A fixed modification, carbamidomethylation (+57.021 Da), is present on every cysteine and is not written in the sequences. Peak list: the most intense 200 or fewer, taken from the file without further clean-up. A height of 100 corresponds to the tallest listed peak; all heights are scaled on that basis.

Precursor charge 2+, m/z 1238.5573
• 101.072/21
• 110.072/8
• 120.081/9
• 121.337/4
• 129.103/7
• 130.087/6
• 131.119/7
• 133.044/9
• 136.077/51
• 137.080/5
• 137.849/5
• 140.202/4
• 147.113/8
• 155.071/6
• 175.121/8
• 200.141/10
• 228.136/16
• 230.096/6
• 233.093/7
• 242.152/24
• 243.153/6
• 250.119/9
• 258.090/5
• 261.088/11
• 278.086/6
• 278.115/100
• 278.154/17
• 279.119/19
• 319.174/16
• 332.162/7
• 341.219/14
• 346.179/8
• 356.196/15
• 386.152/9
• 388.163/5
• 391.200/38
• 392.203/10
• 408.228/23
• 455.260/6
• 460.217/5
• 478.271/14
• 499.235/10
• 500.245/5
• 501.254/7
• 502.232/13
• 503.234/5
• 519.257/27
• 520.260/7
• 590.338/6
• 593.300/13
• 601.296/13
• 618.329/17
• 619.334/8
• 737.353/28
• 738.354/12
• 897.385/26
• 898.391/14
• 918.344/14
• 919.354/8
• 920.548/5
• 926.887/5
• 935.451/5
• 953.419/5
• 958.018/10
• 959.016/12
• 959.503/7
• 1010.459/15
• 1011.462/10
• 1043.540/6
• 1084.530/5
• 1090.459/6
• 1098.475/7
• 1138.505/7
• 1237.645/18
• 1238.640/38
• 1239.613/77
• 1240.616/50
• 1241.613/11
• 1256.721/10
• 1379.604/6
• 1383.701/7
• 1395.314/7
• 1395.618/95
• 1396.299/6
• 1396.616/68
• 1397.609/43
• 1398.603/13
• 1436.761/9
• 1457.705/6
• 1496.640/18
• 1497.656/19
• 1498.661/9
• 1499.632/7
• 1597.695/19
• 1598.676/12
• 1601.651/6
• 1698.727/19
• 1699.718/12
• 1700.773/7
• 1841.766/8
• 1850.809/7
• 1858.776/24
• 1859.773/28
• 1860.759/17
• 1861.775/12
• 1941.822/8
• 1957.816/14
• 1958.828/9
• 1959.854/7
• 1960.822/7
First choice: YNLQVCTTTPCQLCGSDSIMK [99%]
Mods: only the fixed ones; Calculated monoisotopic mass: 2475.0902 Da; Error: +4.0 ppm; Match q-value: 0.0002; Organism: Candida albicans; Precursor neutral mass: 2475.100 Da; Residues whose order the peaks leave open: Y1-N2, P10-C11, G15-S16, S18-I19
Fragment annotation:
147.113,y1
278.154,y2
478.271,y4
593.300,y5
737.353,y7
897.385,y8
1010.459,y9
1138.505,y10
1395.618,y12
1496.640,y13
1597.695,y14
1698.727,y15
1858.776,y16
1957.816,y17
278.115,b2
391.200,b3
519.257,b4
618.329,b5
129.103,y1-H2O
130.087,y1-NH3
1841.766,y16-NH3
261.088,b2-NH3
501.254,b4-H2O
502.232,b4-NH3
601.296,b5-NH3
250.119,a2
200.141,int. NL-CO
228.136,int. NL
230.096,int. PC-CO
242.152,int. LQ
258.090,int. PC
332.162,int. SIM
341.219,int. LQV
356.196,int. NLQ
386.152,int. PCQ
388.163,int. QVC
455.260,int. NLQV
499.235,int. PCQL
101.072,imm(Q)
133.044,imm(C(cam))
136.077,imm(Y)
137.080,imm(Y)+i
243.153,int. LQ+i
279.119,b2+i
392.203,b3+i
503.234,b4-NH3+i
520.260,b4+i
619.334,b5+i
738.354,y7+i
898.391,y8+i
1011.462,y9+i
1396.616,y12+i
1397.609,y12+2i
1398.603,y12+3i
1497.656,y13+i
1498.661,y13+2i
1699.718,y15+i
1859.773,y16+i
1958.828,y17+i

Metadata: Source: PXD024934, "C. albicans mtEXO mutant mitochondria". The sample originates from Candida albicans. Isolated mitochondria; filter-aided sample preparation with trypsin digestion on 30 kDa spin filters; LC-MS/MS on an LTQ Orbitrap Elite. Conditions of this sample: material: isolated mitochondria; extract: FASP trypsin digest. Protease: trypsin. For these measurements the instrument was LTQ Orbitrap Elite and fragmentation was done by HCD.